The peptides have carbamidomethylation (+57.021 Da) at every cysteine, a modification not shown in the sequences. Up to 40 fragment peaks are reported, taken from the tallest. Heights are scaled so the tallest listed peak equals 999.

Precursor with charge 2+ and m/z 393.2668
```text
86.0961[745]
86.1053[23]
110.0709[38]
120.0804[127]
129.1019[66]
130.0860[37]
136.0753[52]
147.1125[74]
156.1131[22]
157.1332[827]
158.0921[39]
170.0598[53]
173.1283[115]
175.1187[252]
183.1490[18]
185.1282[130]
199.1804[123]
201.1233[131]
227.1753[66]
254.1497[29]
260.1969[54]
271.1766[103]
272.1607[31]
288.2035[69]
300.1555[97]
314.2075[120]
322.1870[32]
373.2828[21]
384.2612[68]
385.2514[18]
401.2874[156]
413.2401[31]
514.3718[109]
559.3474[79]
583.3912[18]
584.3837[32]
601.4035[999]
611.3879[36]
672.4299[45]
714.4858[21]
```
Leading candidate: LLSALIR (highly likely, 90%); else ASLLLIR (less likely, 10%)
Modifications: none | Precursor mass error: +2.5 ppm | Bonds covered: 5 of 6
Fragment assignments (best match):
86.0961  imm L/I
158.0921  y1-NH3
175.1187  y1
199.1804  a2
227.1753  b2
254.1497  int(LSA-H2O)
271.1766  y2-NH3
272.1607  int(LSA)
288.2035  y2
314.2075  b3
384.2612  precursor-H2O++
401.2874  y3

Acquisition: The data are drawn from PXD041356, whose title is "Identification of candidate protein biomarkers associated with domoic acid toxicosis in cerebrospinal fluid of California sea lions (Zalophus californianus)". Species sampled: Zalophus californianus. Sample details: material: cerebrospinal fluid; setting: stranded animals in rehabilitation, collected post-mortem. Enzyme used for proteolysis: trypsin. MS instrument: Orbitrap Fusion Lumos.